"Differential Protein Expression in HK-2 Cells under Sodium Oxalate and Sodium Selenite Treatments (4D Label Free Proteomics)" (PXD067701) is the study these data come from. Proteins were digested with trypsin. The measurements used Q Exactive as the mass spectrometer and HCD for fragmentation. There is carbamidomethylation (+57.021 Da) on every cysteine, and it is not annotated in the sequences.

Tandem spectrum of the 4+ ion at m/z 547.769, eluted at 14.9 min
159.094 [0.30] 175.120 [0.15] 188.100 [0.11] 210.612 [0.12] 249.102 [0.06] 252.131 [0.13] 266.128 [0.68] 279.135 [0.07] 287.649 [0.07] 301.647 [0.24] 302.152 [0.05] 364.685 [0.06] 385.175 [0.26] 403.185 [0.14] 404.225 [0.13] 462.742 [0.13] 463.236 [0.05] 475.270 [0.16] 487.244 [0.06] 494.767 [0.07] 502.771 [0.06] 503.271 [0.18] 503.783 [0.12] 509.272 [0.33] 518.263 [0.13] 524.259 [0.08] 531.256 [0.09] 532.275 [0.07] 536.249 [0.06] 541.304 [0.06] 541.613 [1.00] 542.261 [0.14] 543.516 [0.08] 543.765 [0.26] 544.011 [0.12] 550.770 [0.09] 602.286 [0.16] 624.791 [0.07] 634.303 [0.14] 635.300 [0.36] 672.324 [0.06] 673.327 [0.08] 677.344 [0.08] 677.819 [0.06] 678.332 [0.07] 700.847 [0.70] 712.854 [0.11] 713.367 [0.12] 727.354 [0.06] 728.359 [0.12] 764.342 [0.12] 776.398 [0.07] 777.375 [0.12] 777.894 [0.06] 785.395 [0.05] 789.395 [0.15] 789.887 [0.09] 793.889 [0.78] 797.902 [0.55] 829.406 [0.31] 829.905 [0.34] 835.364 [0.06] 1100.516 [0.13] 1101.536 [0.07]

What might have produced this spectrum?
HQHQAWGSRPPAAECATQR
Assignment confidence: 0.99
Alternatives: none

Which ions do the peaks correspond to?
* 159.094 = immonium W
* 175.120 = y1
* 249.102 = b2-17
* 266.128 = b2
* 301.647 = b5(2+)
* 385.175 = b3-18
* 403.185 = b3
* 404.225 = y3
* 475.270 = y4
* 487.244 = int. WGSR
* 531.256 = b4
* 536.249 = b9-17(2+)
* 542.261 = y10-17(2+)
* 543.516 = parent-17(4+)
* 550.770 = y10(2+)
* 602.286 = b5
* 635.300 = y5
* 672.324 = y12(2+)
* 677.344 = b12(2+)
* 700.847 = y13(2+)
* 712.854 = b13(2+)
* 764.342 = y6
* 777.375 = b14(2+)
* 793.889 = y14(2+)
* 829.406 = y15(2+)
* 829.905 = y15(2+) 13C
* 835.364 = y7
* 1100.516 = y10

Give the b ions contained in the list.
b2, b3, b4, b5, b12, b13 and b14.